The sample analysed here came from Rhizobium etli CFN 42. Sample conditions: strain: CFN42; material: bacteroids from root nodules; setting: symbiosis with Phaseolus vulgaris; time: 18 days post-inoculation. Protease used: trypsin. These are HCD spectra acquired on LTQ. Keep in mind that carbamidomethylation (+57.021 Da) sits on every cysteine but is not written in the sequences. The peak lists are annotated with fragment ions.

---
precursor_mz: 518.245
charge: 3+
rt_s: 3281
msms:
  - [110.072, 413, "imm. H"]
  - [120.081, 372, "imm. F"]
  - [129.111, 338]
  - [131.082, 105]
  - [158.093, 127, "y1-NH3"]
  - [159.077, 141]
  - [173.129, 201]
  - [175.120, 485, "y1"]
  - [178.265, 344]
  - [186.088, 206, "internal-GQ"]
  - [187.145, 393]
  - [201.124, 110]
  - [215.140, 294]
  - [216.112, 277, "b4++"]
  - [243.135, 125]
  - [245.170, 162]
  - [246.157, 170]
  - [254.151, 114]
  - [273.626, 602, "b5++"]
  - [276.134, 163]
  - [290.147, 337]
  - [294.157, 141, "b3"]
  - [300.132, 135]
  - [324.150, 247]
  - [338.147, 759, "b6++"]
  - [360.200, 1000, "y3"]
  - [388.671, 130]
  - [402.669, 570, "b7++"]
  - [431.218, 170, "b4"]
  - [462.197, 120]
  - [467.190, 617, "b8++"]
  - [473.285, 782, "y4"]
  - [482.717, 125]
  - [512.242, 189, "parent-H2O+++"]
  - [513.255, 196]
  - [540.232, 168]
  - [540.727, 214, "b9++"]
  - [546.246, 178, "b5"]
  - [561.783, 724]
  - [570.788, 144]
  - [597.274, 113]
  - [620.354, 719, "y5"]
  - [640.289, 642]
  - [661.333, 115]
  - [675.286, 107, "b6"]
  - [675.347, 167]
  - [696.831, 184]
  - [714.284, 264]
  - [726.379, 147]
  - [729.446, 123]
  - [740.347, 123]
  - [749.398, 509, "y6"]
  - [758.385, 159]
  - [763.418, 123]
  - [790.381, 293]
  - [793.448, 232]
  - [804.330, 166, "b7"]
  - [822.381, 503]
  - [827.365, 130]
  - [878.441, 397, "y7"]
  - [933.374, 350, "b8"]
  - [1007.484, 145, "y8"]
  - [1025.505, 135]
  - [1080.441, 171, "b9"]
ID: HGVHDEEEFLGQR
Match probability: 99%
Other candidates: none found
PTMs: none | Monoisotopic mass: 1551.7066 Da | Matched intensity: 53% | Bonds covered: 9 of 12 | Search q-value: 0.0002 | Protein: 7,8-dihydroneopterin aldolase (folB, Q2K7S1) | Location: 17-29 | Neutral mass: 1551.713 Da